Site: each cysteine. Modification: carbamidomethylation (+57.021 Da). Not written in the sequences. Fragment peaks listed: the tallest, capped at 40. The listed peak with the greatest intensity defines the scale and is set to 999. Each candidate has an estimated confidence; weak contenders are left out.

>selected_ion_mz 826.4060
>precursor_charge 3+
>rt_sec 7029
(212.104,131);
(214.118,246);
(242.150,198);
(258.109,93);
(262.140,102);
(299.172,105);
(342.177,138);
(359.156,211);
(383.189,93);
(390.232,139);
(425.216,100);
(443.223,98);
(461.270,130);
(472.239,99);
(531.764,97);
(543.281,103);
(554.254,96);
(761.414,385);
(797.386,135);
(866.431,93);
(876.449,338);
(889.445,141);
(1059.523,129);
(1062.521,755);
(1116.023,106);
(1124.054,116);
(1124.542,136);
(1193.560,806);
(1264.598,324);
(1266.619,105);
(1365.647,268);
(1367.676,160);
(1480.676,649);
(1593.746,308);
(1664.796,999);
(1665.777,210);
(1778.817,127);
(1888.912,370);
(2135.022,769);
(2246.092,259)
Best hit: [Carbamyl]-GIQTEQLALDTAMWDTAQAKDK (prob. 80%) / something unlisted (prob. 20%)
Observed mass: 2476.196 Da
Peak identities: b2 (214.118); internal IQ (242.150); internal EQ (258.109); y2 (262.140); b3 (342.177); internal QTE (359.156); y3 (390.232); b4-18 (425.216); b4 (443.223); y4 (461.270); internal IQTE (472.239); y9^2 (531.764); b5-18 (554.254); y7 (761.414); y14^2 (797.386); b8-18 (866.431); y8 (876.449); y16^2 (889.445); y19-18^2 (1059.523); y9 (1062.521); y10 (1193.560); y11 (1264.598); b12-18 (1266.619); y12 (1365.647); y13 (1480.676); y14 (1593.746); y15 (1664.796); y20-18 (2246.092)

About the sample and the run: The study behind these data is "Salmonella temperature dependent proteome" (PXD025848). The sample was taken from Salmonella enterica subsp. enterica serovar Typhimurium str. 14028S. The study examines how Salmonella Typhimurium adapts its proteome to growth outside the host, combining nutrient-rich (LB) or minimal (PCN) medium with growth temperatures from 8 °C to 37 °C. Whole-cell lysates of wild-type cultures at late-log phase were analysed by label-free quantification, with three biological replicates per condition. Each lower temperature was compared with 37 °C in the same medium. Late-log cells lysed in 9.3 M urea; DTT reduction, iodoacetamide alkylation, LysC/trypsin digestion; nano-LC on PepMap C18 (50 cm, 180 min gradient) with Q Exactive Plus, data-dependent MS/MS, label-free quantification. The sample: strain: 14028s (NCTC 12023); genotype: wild type; material: whole cell lysate; treatment: growth temperature 20 °C; medium: LB medium. Digest: trypsin.